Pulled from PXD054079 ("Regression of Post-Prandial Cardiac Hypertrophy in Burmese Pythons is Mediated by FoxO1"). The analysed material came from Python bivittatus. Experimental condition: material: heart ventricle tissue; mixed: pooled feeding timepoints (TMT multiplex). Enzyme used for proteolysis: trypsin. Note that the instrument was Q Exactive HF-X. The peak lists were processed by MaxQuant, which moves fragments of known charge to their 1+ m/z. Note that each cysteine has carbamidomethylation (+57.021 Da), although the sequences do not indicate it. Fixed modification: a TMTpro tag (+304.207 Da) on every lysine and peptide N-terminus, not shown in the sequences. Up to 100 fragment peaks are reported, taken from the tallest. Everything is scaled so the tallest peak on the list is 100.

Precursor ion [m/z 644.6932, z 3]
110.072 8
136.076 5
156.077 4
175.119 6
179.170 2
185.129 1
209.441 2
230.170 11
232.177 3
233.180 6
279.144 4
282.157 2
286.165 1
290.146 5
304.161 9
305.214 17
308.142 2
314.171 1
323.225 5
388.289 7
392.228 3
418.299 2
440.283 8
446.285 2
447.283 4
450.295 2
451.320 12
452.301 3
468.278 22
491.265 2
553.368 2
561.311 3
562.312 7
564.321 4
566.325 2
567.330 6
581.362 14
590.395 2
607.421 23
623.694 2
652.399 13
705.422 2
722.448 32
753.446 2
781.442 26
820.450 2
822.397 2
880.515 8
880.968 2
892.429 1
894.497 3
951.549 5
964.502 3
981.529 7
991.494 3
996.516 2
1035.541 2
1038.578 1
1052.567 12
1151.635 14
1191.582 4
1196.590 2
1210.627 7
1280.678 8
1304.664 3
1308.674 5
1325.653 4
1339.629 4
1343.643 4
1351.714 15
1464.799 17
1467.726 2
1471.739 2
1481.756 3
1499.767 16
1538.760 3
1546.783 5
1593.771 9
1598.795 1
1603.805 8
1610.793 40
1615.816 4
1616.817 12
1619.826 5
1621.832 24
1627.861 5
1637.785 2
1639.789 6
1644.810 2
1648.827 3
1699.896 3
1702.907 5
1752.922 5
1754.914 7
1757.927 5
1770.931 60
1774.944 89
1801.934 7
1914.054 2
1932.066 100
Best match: YLAEVASGDDRK (confident)
Mods: only the fixed ones | Elemental formula: C72[13C]14H140N18[15N]4O27 | Matched intensity: 45% | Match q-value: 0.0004 | Organism: Python bivittatus | Observed mass: 1931.058 Da
Matched peaks: [(1932.066, "prec"), (722.448, "y_3"), (781.442, "b_4"), (607.421, "y_2"), (468.278, "b_1"), (1464.799, "y_11"), (305.214, "intact tag"), (1351.714, "y_10"), (1151.635, "y_8"), (581.362, "b_2"), (652.399, "b_3"), (1052.567, "y_7"), (451.320, "y_1"), (440.283, "a_1"), (1280.678, "y_9"), (880.515, "b_5"), (1210.627, "b_9"), (981.529, "y_6"), (951.549, "b_6"), (136.076, "Imm-Y"), (1325.653, "b_10"), (1481.756, "b_11"), (894.497, "y_5"), (964.502, "y_6-NH3"), (590.395, "y_2-NH3"), (1035.541, "y_7-NH3"), (553.368, "a_2"), (753.446, "a_4"), (705.422, "y_3-NH3"), (491.265, "y_6^2+"), (820.450, "y_4-NH3"), (1038.578, "b_7"), (314.171, "int(LAE)")]